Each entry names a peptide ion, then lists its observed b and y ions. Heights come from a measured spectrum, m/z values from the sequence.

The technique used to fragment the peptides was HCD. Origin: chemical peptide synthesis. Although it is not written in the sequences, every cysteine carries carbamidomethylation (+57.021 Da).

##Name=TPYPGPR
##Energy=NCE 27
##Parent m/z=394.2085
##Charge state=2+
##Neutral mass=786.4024
175.1190 4 y1; 199.1077 17 b2; 213.6266 12 y4++; 272.1717 4 y2; 295.1583 12 y5++; 329.1932 6 y3; 343.6847 26 y6++; 362.1711 9 b3
426.2459 100 y4; 459.2238 1 b4; 589.3093 35 y5; 686.3621 10 y6

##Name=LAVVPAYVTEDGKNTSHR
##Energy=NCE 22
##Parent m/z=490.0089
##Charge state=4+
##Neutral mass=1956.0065
175.1190 1 y1; 185.1284 21 b2; 284.1969 10 b3; 307.6539 1 y5++; 312.1779 1 y2; 382.1829 6 y10+++; 383.2653 8 b4; 399.2099 2 y3
400.2121 5 y7++; 415.2057 6 y11+++; 457.7256 6 y8++; 469.5602 5 y12+++; 480.3181 2 b5; 500.2576 1 y4; 522.2469 12 y9++; 525.5901 100 y14+++
551.3552 11 b6; 558.6129 21 y15+++; 572.7707 55 y10++; 591.6357 4 y16+++; 614.3005 2 y5; 622.3049 21 y11++; 703.8366 9 y12++; 714.4185 13 b7
739.3552 4 y13++; 787.8815 33 y14++; 813.4869 1 b8; 837.4157 2 y15++

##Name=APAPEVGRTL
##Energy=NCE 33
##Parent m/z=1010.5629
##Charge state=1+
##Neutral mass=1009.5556
169.0972 19 b2; 240.1343 18 b3; 446.2722 20 y4; 466.2296 21 b5; 545.3406 100 y5; 565.2980 27 b6; 771.4359 59 y7; 778.4206 78 b8
842.4730 36 y8; 879.4683 29 b9

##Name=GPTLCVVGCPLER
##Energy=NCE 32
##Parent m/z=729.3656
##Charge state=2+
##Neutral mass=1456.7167
155.0815 20 b2; 175.1190 20 y1; 256.1292 47 b3; 369.2133 11 b4; 514.2984 26 y4; 674.3290 15 y5; 731.3505 100 y6; 830.4189 87 y7
929.4873 48 y8; 1089.5179 100 y9; 1202.6021 22 y10; 1303.6497 11 y11

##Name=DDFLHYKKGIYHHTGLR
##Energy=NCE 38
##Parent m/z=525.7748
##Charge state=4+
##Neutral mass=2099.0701
175.1190 30 y1; 231.0612 35 b2; 288.2030 3 y2; 292.1692 65 y5++; 345.2245 34 y3; 360.6986 31 y6++; 378.1296 12 b3; 394.5561 2 y10+++
442.2303 15 y7++; 446.2722 100 y4; 491.6089 4 y12+++; 498.7723 4 y8++; 527.2831 35 y9++; 537.2952 39 y13+++; 574.9899 15 y14+++; 583.3311 93 y5
591.3306 35 y10++; 624.0127 9 y15+++; 628.2725 7 b5; 655.3780 23 y11++; 662.3550 4 y16+++; 720.3900 33 y6; 736.9097 31 y12++; 759.3804 3 b12++
791.3359 3 b6; 805.4391 9 y13++; 883.4533 22 y7; 996.5374 5 y8; 1053.5588 19 y9; 1181.6538 8 y10

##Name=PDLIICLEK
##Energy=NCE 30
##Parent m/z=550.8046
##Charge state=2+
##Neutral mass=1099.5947
147.1128 20 y1; 213.0870 100 b2; 276.1554 16 y2; 326.1711 74 b3; 389.2395 18 y3; 439.2551 26 b4; 549.2701 45 y4; 552.3392 7 b5
662.3542 83 y5; 712.3698 7 b6; 775.4382 54 y6; 825.4539 1 b7; 888.5223 61 y7; 954.4965 1 b8; 1003.5493 63 y8

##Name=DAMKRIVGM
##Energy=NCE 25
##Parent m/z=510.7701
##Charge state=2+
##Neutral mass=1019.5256
150.0583 36 y1; 187.0713 19 b2; 207.0798 27 y2; 306.1482 14 y3; 352.2178 7 y6++; 407.7338 57 b7++; 417.7380 76 y7++; 436.2446 18 b8++
453.2566 100 y8++; 575.3334 24 y5; 703.4283 53 y6; 715.3920 18 b6; 814.4604 21 b7; 834.4688 28 y7

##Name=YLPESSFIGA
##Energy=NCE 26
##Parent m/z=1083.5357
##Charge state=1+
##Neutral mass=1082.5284
260.1605 3 y3; 277.1547 5 b2; 407.2289 4 y4; 494.2609 2 y5; 503.2500 6 b4; 581.2930 3 y6; 590.2820 6 b5; 677.3141 7 b6
807.3883 100 y8; 824.3825 45 b7; 920.4724 3 y9; 937.4666 29 b8; 994.4880 6 b9